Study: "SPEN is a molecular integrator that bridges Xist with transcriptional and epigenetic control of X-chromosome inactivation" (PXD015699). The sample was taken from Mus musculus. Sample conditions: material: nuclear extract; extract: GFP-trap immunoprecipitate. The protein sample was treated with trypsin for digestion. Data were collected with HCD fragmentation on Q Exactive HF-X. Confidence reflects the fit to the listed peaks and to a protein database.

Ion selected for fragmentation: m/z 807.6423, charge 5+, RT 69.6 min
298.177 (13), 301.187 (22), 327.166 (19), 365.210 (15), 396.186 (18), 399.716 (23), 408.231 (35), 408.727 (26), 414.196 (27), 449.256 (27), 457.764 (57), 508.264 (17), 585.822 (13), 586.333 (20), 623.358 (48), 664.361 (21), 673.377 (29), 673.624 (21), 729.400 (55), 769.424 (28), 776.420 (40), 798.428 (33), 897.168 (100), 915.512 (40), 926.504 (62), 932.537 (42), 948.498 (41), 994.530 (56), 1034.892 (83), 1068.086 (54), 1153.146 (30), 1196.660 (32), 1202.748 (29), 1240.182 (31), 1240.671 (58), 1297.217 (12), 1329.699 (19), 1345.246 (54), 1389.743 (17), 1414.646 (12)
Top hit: QAKLPHASVPSAASPLSSGLTSFTLKPDGTRVLPNFVSR, probability 60%
Annotated peaks:
298.177 13 int(SPL)
301.187 22 ?
327.166 19 int(PSAA)
365.210 15 b7-NH3^2
396.186 18 ?
399.716 23 ?
408.231 35 b8-H2O^2
408.727 26 b8-NH3^2
414.196 27 ?
449.256 27 ?
457.764 57 b9-H2O^2
508.264 17 ?
585.822 13 b12-NH3^2
586.333 20 y10-NH3^2
623.358 48 y11^2
664.361 21 b14-H2O^2
673.377 29 b14^2
673.624 21 ?
729.400 55 y13^2
769.424 28 b16-H2O^2
776.420 40 ?
798.428 33 ?
897.168 100 y25^3
915.512 40 b9-NH3
926.504 62 ?
932.537 42 b9
948.498 41 ?
994.530 56 ?
1034.892 83 y30^3
1068.086 54 y19^2
1153.146 30 y21^2
1196.660 32 y22^2
1202.748 29 ?
1240.182 31 y23^2
1240.671 58 b13-H2O
1297.217 12 ?
1329.699 19 ?
1345.246 54 y25^2
1389.743 17 ?
1414.646 12 ?